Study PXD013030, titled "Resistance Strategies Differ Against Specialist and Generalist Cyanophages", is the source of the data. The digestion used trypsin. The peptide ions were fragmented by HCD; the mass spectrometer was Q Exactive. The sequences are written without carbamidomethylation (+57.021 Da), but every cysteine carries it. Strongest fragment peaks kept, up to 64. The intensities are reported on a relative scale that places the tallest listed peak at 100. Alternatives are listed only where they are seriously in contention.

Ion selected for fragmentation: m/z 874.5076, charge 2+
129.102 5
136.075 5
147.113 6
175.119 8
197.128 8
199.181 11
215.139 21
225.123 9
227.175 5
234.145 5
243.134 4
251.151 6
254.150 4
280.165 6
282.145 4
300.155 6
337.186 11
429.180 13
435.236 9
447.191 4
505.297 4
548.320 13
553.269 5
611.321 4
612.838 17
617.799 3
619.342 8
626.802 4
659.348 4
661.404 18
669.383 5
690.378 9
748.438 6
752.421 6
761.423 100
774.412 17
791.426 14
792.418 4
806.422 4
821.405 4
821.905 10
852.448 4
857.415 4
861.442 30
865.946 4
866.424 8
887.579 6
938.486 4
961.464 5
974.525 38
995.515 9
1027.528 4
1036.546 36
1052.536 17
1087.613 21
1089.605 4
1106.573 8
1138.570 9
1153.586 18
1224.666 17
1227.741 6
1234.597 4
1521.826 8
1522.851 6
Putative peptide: LIPSLHLLSPTTATQR, very strong, 99%
Modifications: none; Molecular formula: C78H134N22O23; Calculated mass: 1746.9992 Da; Precursor mass error: +0.8 ppm; Share of listed intensity explained: 51%; Bond coverage: 8 of 15; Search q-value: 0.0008; Observed mass: 1747.001 Da; Residues the ladder does not order: P3-S4, P10-Q15
Ions assigned: 175.119 = y1 | 199.181 = a2 | 227.175 = b2 | 251.151 = int(LH) | 282.145 = int(PTT-H2O) | 300.155 = int(PTT) | 435.236 = int(PSLH) | 548.320 = int(PSLHL) | 612.838 = y11^2+ | 659.348 = y6-H2O | 661.404 = b6 | 669.383 = y12^2+ | 752.421 = y14-H2O^2+ | 761.423 = y14^2+ | 774.412 = y7 | 861.442 = y8 | 887.579 = b8 | 974.525 = y9 | 1087.613 = y10 | 1224.666 = y11 | 1521.826 = y14